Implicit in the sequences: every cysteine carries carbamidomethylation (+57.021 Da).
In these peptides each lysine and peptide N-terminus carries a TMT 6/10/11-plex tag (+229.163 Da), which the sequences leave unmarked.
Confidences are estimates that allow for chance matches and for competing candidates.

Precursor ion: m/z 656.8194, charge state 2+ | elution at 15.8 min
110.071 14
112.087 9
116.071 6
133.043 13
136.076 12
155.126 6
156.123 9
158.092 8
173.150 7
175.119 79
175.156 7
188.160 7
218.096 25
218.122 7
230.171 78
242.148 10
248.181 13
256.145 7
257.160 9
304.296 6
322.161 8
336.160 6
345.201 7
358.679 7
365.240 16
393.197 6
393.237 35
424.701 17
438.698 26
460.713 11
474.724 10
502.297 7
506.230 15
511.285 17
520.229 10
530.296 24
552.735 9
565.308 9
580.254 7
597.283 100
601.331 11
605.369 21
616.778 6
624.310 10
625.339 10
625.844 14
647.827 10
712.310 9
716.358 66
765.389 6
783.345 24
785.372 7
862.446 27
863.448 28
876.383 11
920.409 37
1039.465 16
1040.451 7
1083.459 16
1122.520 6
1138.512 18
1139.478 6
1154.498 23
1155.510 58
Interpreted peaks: 110.071 (H immonium), 112.087 (R-NH3 immonium), 133.043 (C(cam) immonium), 136.076 (Y immonium), 158.092 (y1-NH3), 175.119 (y1), 230.171 (cleaved tag), 257.160 (y2-NH3), 358.679 (b4++), 365.240 (a1), 393.237 (b1), 438.698 (b5++), 460.713 (y7++), 502.297 (a2), 520.229 (b6++), 530.296 (b2), 580.254 (y4-NH3), 597.283 (y4), 601.331 (b3), 712.310 (y5), 716.358 (b4), 783.345 (y6), 876.383 (b5), 920.409 (y7), 1039.465 (b6), 1138.512 (b7)
Best match: YHADCYVR
How sure: confident, 99%
Mods: only the fixed ones; Calculated mass: 1311.6233 Da; Precursor mass error: +0.7 ppm; Bonds covered: 7 of 7; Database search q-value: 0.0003; Protein: 1-acyl-sn-glycerol-3-phosphate acyltransferase delta (Agpat4, Q924S1); Residues: 249-256; Species: Rattus norvegicus
Probably co-isolated: GSHCSSSGDPAEYNLR [z=3] - 511.285 (b3), 565.308 (y4), 765.389 (y6), 862.446 (y7)

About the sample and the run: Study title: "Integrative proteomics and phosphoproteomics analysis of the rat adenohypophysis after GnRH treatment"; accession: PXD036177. Species: Rattus norvegicus. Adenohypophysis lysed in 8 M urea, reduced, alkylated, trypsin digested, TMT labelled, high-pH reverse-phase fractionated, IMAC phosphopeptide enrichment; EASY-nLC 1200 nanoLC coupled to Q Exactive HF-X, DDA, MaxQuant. The sample: material: adenohypophysis; multiplexed conditions: negative control and GnRH (gonadorelin) treated. Cleaved with trypsin. MS2 fragmentation method: HCD.